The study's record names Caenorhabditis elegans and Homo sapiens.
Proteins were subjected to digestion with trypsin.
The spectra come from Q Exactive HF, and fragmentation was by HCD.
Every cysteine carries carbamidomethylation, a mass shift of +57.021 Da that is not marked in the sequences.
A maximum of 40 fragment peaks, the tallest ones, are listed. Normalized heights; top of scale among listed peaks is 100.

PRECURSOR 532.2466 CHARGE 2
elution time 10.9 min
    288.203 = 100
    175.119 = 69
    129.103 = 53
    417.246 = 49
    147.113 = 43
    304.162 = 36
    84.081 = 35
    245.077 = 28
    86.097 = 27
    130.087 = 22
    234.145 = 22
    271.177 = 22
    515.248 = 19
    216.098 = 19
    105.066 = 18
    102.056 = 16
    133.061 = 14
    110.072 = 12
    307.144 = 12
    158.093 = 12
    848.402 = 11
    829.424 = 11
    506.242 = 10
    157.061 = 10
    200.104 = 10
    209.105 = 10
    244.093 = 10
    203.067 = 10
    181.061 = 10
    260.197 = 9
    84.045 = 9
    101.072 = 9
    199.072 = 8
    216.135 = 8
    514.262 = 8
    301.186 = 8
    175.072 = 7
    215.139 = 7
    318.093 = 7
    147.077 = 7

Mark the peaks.
84.045 [immonium E-18], 84.081 [immonium K-17], 101.072 [immonium Q], 102.056 [immonium E], 129.103 [y1-18], 130.087 [y1-17], 147.113 [y1], 199.072 [b2-17], 216.098 [b2], 307.144 [y2], 506.242 [y4], 848.402 [y7]

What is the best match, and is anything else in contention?
SQNEVAQCK - 98%

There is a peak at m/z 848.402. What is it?
m/z 848.402 represents y7, namely the last 7 residues (NEVAQCK), charge 1+.